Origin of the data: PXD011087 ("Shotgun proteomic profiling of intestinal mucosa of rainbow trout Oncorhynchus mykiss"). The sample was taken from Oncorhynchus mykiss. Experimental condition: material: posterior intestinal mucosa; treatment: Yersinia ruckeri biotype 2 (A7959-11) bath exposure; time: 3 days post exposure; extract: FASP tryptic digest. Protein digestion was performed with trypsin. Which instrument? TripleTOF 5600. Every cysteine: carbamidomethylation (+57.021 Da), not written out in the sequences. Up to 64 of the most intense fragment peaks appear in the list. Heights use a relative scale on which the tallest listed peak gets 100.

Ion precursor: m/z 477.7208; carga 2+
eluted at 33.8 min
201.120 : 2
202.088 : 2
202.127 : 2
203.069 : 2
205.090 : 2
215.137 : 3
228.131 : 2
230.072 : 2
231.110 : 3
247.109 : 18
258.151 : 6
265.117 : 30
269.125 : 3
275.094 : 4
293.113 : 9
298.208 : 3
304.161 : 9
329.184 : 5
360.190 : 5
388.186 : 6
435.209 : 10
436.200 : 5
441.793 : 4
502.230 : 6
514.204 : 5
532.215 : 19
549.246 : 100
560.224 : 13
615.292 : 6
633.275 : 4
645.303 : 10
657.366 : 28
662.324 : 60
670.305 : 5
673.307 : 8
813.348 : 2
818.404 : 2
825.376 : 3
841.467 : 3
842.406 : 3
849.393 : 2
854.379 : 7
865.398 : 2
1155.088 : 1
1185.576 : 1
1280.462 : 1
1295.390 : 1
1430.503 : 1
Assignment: EYINMER, 99%
PTMs: none
Calculated mass: 953.4277 Da
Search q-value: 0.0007
Peak identities:
a2	265.117
b2	293.113
y2	304.161
b3-H2O	388.186
y3	435.209
b4-H2O	502.230
y4-NH3	532.215
y4	549.246
b5-H2O	633.275
y5-NH3	645.303
y5	662.324
y6	825.376